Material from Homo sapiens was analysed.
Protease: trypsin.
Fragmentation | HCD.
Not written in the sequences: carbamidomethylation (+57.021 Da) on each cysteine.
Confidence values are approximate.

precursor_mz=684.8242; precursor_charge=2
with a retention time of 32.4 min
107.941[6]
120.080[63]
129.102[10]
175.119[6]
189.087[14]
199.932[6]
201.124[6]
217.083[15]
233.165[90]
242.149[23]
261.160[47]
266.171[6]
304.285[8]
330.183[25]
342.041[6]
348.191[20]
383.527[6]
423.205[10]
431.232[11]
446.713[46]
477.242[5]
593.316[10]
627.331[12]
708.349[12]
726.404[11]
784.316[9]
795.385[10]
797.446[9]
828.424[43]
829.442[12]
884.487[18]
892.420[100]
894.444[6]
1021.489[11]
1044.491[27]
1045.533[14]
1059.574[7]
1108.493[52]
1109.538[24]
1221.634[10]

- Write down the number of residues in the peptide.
  12 amino acid residues.

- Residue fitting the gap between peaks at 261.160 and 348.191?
  The gap is 87.031, which matches serine (S), residue mass 87.032.

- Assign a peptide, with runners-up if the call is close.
  FLSEPSDAVTM[+15.9949]R, probability 99%

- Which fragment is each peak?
  120.08 [Imm-F], 175.12 [y_1], 189.09 [int SE-CO], 201.12 [int LS], 217.08 [int SE], 233.17 [a_2], 261.16 [b_2], 330.18 [b_3-H2O], 348.19 [b_3], 423.21 [y_3], 446.71 [y_8²⁺], 593.32 [y_5], 828.42 [y_8-CH4SO], 892.42 [y_8], 1044.49 [y_10-CH4SO], 1108.49 [y_10]

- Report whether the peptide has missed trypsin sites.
  Missed cleavages: none.

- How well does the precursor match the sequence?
  The calculated m/z equals 684.8268; accordingly, the error equals -3.8 ppm.